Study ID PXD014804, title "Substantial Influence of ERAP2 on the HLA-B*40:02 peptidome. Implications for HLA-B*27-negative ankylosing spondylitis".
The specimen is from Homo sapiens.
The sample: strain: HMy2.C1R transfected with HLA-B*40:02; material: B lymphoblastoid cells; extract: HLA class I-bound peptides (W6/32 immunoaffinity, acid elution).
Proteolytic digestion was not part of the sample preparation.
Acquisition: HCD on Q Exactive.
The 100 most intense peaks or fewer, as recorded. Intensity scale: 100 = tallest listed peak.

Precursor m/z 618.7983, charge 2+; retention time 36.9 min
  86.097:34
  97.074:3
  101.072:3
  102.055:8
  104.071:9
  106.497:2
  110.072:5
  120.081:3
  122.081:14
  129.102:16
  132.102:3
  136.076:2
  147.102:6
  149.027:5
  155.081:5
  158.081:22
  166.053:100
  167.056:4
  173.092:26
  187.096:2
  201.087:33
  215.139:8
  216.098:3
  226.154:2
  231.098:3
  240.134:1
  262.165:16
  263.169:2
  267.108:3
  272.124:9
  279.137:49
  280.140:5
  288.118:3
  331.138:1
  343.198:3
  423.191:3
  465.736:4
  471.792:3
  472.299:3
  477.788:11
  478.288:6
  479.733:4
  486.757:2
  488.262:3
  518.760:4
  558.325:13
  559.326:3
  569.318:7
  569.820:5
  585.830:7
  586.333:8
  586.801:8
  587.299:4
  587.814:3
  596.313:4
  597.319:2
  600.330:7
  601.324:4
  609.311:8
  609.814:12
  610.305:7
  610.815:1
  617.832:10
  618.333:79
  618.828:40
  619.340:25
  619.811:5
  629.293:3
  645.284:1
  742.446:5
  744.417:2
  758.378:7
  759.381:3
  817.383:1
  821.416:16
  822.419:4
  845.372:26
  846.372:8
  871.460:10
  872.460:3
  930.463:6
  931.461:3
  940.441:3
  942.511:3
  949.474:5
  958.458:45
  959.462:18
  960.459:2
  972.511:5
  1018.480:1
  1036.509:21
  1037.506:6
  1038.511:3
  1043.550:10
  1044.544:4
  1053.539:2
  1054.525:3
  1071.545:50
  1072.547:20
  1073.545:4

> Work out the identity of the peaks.
y1 (166.053), b10 (1071.545), y2 (279.137), b9 (958.458), Imm-L/I (86.097), b2 (201.087), b8 (845.372), a2 (173.092), y9 (1036.509), b10 iso1 (1072.547), b9 iso1 (959.462), y7 (821.416), a10 (1043.550), b8 iso1 (846.372), Imm-E (102.055), p-CH4SO^2+ (586.801), y2-CH4SO (215.139), y9 iso1 (1037.506), a9 (930.463), y2 iso1 (280.140), y9-CH4SO (972.511), y8 (949.474), b10 iso2 (1073.545), b9^2+ (479.733), y7 iso1 (822.419), y9^2+ (518.760), a10 iso1 (1044.544), p-CH4SO^2+ iso1 (587.299), y1 iso1 (167.056), b3 (288.118), b10-NH3 (1054.525), b9-H2O (940.441), Imm-Q (101.072), int. SQ (216.098), b8^2+ (423.191), y9 iso2 (1038.511), b6 (629.293), a9 iso1 (931.461), y9-CH4SO^2+ (486.757), b9 iso2 (960.459), b10-H2O (1053.539), a8 (817.383)

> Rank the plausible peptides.
AESQGRSEILM[Oxidation] [confident, 99%]

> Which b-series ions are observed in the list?
b2, b3, b6, b8, b9 and b10.

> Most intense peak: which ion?
m/z 166.053 is y1: the last residue (M), charge 1+.

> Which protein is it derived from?
HEAT repeat-containing protein 5B (HEATR5B, Q9P2D3), residues 148 to 158.

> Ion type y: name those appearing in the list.
y1, y2, y7, y8 and y9.